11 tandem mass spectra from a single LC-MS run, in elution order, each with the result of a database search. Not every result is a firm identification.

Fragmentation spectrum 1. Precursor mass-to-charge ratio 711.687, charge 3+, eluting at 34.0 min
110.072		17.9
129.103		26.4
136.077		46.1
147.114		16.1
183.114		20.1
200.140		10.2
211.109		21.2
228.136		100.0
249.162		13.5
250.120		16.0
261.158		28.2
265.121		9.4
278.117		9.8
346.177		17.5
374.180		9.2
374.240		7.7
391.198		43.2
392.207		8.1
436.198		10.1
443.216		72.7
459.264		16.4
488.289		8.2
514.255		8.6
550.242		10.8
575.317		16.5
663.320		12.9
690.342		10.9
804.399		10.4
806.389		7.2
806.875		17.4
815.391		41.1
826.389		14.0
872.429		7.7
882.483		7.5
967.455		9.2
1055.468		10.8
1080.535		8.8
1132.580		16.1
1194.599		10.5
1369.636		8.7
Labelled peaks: 147.11 -> y1, 261.16 -> y2, 374.24 -> y3, 488.29 -> y4, 575.32 -> y5, 690.34 -> y6, 804.40 -> y7, 967.46 -> y8, 1080.54 -> y9, 1194.60 -> y10, 815.39 -> y14^2, 228.14 -> b2, 391.20 -> b3, 129.10 -> y1-H2O, 806.39 -> y14-H2O^2, 806.88 -> y14-NH3^2, 211.11 -> b2-NH3, 374.18 -> b3-NH3, 200.14 -> a2, 250.12 -> int. NY-CO, 278.12 -> int. NY, 436.20 -> int. PSNH, 550.24 -> int. PSNHN, 110.07 -> imm(H), 136.08 -> imm(Y)
Putative peptide: LNYIPSNHNLYNN[Deamidated]SNINK
Estimated probability: 90%
Not ruled out: LNYIPSNHNLYN[Deamidated]NSNINK (5%)
The site of the modification is ambiguous.
Chemical formula: C93H141N27O31

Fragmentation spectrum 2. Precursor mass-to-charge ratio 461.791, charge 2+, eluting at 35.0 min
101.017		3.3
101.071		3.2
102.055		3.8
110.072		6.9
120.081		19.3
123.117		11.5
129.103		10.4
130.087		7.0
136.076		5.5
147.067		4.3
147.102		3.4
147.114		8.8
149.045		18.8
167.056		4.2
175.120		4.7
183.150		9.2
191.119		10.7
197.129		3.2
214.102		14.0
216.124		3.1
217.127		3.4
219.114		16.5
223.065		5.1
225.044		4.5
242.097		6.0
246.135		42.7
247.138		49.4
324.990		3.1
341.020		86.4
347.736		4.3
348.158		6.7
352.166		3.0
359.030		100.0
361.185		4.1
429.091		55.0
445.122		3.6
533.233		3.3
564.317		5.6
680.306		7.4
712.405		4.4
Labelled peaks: 147.11 -> y1, 347.74 -> y6^2, 564.32 -> b5, 129.10 -> y1-H2O, 130.09 -> y1-NH3, 110.07 -> imm(H)
Putative peptide: LDHVVLVK
Estimated probability: 45%

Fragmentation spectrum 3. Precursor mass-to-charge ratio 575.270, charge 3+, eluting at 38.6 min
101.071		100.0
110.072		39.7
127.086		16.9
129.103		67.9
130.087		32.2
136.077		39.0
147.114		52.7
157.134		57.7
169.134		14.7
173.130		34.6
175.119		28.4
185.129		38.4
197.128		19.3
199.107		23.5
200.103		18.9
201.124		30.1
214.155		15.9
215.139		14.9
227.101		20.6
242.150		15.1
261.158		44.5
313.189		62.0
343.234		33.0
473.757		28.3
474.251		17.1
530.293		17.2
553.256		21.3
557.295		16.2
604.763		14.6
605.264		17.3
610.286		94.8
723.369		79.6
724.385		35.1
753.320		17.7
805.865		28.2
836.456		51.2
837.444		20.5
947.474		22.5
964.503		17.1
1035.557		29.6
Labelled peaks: 147.11 -> y1, 343.23 -> y3, 604.76 -> y10^2, 805.87 -> y14^2, 201.12 -> b2, 129.10 -> y1-H2O, 130.09 -> y1-NH3, 753.32 -> y13-H2O^2, 173.13 -> a2, 110.07 -> imm(H), 136.08 -> imm(Y), 605.26 -> y10^2 isotope
Putative peptide: LSSLDSPDYLHDPVK, carrying a calcium ion in place of two protons (+37.947 Da) at an undetermined site
Estimated probability: 40%

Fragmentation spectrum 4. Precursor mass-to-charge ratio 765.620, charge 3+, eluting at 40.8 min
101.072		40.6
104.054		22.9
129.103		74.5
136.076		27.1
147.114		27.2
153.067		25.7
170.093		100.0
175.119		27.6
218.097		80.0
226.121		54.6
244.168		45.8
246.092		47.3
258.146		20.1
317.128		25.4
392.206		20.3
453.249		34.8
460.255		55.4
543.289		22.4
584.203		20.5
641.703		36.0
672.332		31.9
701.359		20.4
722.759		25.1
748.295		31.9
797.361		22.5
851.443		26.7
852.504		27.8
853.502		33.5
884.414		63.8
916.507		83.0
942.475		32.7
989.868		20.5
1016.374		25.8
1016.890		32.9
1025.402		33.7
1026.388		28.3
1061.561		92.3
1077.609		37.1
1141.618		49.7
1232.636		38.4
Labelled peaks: 147.11 -> y1, 244.17 -> y2, 543.29 -> y5, 672.33 -> y6, 884.41 -> y8, 722.76 -> y12^2, 989.87 -> y16^2, 1025.40 -> y17^2, 246.09 -> b2, 317.13 -> b3, 129.10 -> y1-H2O, 1016.37 -> y17-H2O^2, 1016.89 -> y17-NH3^2, 218.10 -> a2, 101.07 -> imm(Q), 104.05 -> imm(M), 136.08 -> imm(Y)
Putative peptide: NMAEEFEYDDEPDEQGNPK, carrying a potassium ion in place of a proton (+37.956 Da) at an undetermined site
Estimated probability: 40%

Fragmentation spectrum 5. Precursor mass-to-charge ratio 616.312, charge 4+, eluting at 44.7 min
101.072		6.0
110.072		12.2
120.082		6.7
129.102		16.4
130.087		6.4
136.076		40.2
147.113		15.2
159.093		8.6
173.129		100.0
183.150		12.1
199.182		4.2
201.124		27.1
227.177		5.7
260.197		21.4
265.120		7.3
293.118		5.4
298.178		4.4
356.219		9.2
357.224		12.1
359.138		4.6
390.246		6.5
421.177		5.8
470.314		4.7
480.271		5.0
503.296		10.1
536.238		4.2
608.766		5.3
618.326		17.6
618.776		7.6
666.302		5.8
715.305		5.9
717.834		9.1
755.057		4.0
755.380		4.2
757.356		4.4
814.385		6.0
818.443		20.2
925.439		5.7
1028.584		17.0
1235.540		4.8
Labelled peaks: 147.11 -> y1, 260.20 -> y2, 503.30 -> y4, 618.33 -> y5, 818.44 -> y7, 1028.58 -> y9, 201.12 -> b2, 129.10 -> y1-H2O, 130.09 -> y1-NH3, 814.39 -> b14-NH3^2, 173.13 -> a2, 298.18 -> int. PIS, 359.14 -> int. N[Deamidated]GW, 101.07 -> imm(Q), 110.07 -> imm(H), 136.08 -> imm(Y), 159.09 -> imm(W)
Putative peptide: SLYEQVHHTSHDPISIN[Deamidated]GWIK
Estimated probability: 90%
Chemical formula: C111H164N30O34

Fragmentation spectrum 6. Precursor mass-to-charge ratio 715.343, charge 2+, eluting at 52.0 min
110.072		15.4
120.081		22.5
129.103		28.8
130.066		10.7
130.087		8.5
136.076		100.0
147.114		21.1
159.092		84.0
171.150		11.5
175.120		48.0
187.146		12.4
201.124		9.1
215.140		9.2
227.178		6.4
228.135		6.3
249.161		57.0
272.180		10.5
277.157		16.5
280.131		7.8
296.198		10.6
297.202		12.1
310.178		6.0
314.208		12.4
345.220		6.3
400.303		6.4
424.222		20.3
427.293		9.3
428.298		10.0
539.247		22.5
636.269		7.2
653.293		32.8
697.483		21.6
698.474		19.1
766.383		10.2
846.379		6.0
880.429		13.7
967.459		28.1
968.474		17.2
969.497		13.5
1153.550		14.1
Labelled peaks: 147.11 -> y1, 310.18 -> y2, 424.22 -> y3, 539.25 -> y4, 653.29 -> y5, 766.38 -> y6, 880.43 -> y7, 967.46 -> y8, 1153.55 -> y9, 277.16 -> b2, 129.10 -> y1-H2O, 130.09 -> y1-NH3, 636.27 -> y5-NH3, 249.16 -> a2, 228.14 -> int. NI, 136.08 -> imm(Y), 159.09 -> imm(W)
Putative peptide: YLWSNINN[Deamidated]NYK
Estimated probability: 90%
Not ruled out: YLWSNINNN[Deamidated]YK (5%)
The site of the modification is ambiguous.
Chemical formula: C66H92N16O20

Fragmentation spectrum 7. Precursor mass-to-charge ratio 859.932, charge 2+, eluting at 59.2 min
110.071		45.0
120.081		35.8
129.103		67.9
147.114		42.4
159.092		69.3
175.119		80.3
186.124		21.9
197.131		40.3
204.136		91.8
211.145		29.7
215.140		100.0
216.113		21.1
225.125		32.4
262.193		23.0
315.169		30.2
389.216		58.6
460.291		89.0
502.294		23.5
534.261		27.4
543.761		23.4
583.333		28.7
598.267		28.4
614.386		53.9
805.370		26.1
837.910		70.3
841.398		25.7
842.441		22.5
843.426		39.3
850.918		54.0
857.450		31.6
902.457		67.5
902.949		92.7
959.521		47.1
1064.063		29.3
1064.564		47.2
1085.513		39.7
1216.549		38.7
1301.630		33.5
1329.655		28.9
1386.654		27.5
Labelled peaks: 147.11 -> y1, 204.14 -> y2, 389.22 -> y4, 502.29 -> y5, 598.27 -> b4, 1085.51 -> b9, 1216.55 -> b10, 1329.66 -> b11, 1386.65 -> b12, 129.10 -> y1-H2O, 186.12 -> y2-H2O, 315.17 -> y3-NH3, 534.26 -> b9-H2O^2, 850.92 -> parent-NH3^2
Putative peptide: YRYDMLAATMLGQGK at M+1
Estimated probability: 99%
Chemical formula: C75H120N20O22S2

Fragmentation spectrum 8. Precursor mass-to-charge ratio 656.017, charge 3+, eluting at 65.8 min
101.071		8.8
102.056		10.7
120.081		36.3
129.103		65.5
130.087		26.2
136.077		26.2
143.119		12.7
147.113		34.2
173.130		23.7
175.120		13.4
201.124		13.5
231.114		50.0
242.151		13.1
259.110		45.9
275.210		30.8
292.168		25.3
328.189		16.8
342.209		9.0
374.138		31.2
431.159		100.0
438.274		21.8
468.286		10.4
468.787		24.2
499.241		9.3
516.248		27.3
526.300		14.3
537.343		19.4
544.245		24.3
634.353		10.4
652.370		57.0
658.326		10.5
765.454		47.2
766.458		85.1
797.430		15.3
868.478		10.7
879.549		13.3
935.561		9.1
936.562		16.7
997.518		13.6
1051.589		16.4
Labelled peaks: 175.12 -> y1, 797.43 -> y6, 868.48 -> y7, 997.52 -> y8, 201.12 -> b2, 173.13 -> a2, 101.07 -> imm(Q), 102.06 -> imm(E), 120.08 -> imm(F), 136.08 -> imm(Y)
Putative peptide: TVGNIQINQEAYQAFLR at M+1
Estimated probability: 80%

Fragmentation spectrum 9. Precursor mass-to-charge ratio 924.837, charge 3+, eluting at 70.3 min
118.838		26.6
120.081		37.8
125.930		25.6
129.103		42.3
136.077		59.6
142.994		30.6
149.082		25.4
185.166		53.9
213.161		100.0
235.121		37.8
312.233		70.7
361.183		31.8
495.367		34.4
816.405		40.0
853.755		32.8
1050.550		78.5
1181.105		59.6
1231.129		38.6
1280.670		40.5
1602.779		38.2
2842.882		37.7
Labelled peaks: 1050.55 -> y19^2, 1181.11 -> y21^2, 213.16 -> b2, 312.23 -> b3, 129.10 -> y1-H2O, 185.17 -> a2, 235.12 -> int. PH, 120.08 -> imm(F)
Putative peptide: LVVVNFPHSIADATRFENEVSIVSK at M+1
Estimated probability: 55%

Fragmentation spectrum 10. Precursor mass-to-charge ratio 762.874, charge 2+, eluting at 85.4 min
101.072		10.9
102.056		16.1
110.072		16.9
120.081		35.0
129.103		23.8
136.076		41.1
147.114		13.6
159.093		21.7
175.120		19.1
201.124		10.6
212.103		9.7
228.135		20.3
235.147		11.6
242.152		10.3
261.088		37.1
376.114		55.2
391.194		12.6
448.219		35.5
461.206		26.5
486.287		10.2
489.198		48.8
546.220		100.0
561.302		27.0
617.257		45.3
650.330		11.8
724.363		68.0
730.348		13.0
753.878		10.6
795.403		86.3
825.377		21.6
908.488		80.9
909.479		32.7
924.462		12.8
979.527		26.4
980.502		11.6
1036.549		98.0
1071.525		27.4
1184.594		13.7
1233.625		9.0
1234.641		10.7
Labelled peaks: 175.12 -> y1, 391.19 -> y3, 448.22 -> y4, 561.30 -> y5, 724.36 -> y6, 795.40 -> y7, 908.49 -> y8, 979.53 -> y9, 1036.55 -> y10, 261.09 -> b2, 376.11 -> b3, 489.20 -> b4, 546.22 -> b5, 617.26 -> b6, 730.35 -> b7, 461.21 -> a4, 753.88 -> parent-H2O^2, 242.15 -> int. LGA, 102.06 -> imm(E), 136.08 -> imm(Y)
Putative peptide: YN[Ammonia-loss]DLGALAYLGSER
Estimated probability: 75%

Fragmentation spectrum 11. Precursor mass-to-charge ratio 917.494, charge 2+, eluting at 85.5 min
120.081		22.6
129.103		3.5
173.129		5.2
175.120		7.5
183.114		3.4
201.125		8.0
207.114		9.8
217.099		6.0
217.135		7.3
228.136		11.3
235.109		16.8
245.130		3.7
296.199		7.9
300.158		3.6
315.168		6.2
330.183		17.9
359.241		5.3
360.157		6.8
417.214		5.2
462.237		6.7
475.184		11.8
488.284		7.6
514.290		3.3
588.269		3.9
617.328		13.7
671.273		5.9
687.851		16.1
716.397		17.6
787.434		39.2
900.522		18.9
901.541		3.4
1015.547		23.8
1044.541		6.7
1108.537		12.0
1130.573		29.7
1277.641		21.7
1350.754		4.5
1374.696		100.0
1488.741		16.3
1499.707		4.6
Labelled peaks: none
Putative peptide: no confident match

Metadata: The biological material was derived from Saccharomyces cerevisiae. Sample conditions: material: mitochondria; genotype: fmp40 deletion; method: Orbitrap Exploris 480, DDA positive mode. The proteins had been digested by trypsin. Fragmentation mode: HCD.